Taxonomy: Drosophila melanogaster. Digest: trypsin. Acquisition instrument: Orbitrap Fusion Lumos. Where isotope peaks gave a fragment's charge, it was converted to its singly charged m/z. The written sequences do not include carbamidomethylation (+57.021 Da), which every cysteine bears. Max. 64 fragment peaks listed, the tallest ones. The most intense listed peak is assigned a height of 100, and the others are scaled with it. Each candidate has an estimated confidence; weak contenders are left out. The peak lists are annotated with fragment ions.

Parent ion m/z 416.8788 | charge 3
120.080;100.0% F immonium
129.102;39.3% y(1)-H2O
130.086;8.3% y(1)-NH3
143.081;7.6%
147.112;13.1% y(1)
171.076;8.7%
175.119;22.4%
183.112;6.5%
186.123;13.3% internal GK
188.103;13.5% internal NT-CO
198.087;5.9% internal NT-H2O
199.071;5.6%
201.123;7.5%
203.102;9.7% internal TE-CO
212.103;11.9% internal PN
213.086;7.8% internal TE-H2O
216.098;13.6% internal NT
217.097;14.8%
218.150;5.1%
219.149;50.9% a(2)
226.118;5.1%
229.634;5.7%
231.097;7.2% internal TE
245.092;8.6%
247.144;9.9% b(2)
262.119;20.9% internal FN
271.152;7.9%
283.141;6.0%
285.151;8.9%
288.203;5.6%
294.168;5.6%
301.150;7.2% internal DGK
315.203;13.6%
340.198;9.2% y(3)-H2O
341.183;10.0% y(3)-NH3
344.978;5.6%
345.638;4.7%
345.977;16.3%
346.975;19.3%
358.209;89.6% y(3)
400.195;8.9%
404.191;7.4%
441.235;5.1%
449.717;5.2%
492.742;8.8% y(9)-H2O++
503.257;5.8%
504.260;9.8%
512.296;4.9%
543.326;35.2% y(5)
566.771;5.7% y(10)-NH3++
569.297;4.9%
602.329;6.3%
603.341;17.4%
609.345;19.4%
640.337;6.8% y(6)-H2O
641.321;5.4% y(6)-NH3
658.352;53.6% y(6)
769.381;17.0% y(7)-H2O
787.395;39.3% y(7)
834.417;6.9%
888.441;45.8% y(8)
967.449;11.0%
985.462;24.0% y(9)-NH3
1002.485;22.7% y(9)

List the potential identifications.
VFNTEDGKPNK, probability 0.99

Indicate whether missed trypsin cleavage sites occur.
Missed cleavages: none.

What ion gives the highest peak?
m/z 120.080: F immonium, the immonium ion of phenylalanine.

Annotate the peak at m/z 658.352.
m/z 658.352 is assigned as y(6), that is, the last 6 residues (DGKPNK), charge 1+.

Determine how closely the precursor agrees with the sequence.
Theoretical m/z 416.8788; mass error 0.0 ppm.